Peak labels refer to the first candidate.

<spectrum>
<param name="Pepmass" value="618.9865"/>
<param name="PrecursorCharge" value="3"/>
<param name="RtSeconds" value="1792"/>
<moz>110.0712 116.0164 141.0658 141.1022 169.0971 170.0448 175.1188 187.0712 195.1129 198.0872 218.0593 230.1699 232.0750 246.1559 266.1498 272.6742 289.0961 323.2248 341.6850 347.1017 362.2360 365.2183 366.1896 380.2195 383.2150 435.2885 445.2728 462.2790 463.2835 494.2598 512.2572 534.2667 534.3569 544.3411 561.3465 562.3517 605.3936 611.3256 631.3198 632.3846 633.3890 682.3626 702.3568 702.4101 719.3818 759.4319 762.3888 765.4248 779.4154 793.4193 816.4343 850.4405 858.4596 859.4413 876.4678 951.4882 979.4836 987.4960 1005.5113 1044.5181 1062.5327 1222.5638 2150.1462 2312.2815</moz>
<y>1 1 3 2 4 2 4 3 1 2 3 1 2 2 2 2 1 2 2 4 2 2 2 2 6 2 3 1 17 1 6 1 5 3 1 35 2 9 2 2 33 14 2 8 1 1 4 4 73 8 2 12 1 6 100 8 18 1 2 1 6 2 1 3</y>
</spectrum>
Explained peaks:
* 110.0712 = imm(H)
* 141.1022 = int(PA-CO)
* 169.0971 = int(PA)
* 175.1188 = y1
* 187.0712 = int(GE)
* 195.1129 = int(PP)
* 218.0593 = int(C[Carbamidomethyl]G)
* 232.0750 = int(AC[Carbamidomethyl])
* 246.1559 = y2
* 266.1498 = int(PPA)
* 289.0961 = int(AC[Carbamidomethyl]G)
* 341.6850 = y6²⁺
* 347.1017 = int(C[Carbamidomethyl]GE)
* 362.2360 = b1
* 365.2183 = int(PPAV)
* 366.1896 = y3-NH3
* 383.2150 = y3
* 435.2885 = a2
* 445.2728 = b2-H2O
* 463.2835 = b2
* 494.2598 = int(PPAVE)
* 512.2572 = y4
* 534.2667 = int(PAVEH)
* 534.3569 = a3
* 544.3411 = b3-H2O
* 562.3517 = b3
* 605.3936 = a4
* 611.3256 = y5
* 631.3198 = int(PPAVEH)
* 633.3890 = b4
* 682.3626 = y6
* 762.3888 = y7-NH3
* 765.4248 = a5
* 779.4154 = y7
* 793.4193 = b5
* 850.4405 = b6
* 858.4596 = y8-H2O
* 859.4413 = y8-NH3
* 876.4678 = y8
* 951.4882 = a7
* 979.4836 = b7
* 987.4960 = y9-H2O
* 1005.5113 = y9
* 1044.5181 = y10-H2O
* 1062.5327 = y10
* 1222.5638 = y11
Plausible peptides: {"[TMTpro]-GTVAC[Carbamidomethyl]GEPPAVEHAR": "firm, 99%"}
Chemical formula: C72[13C]7H128N22[15N]2O25S
Theoretical neutral mass: 1853.9379 Da
Error: -0.1 ppm
Intensity explained: 92%
Observed mass: 1853.938 Da
Residues the ladder does not order: none

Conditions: Sample from Rattus norvegicus. Sample conditions: material: hippocampus; time: aged (70 weeks old at start); tmt mix: ethanol gavage and water gavage rats; fraction: 13. The digesting enzyme was trypsin. The spectra were recorded on Q Exactive HF.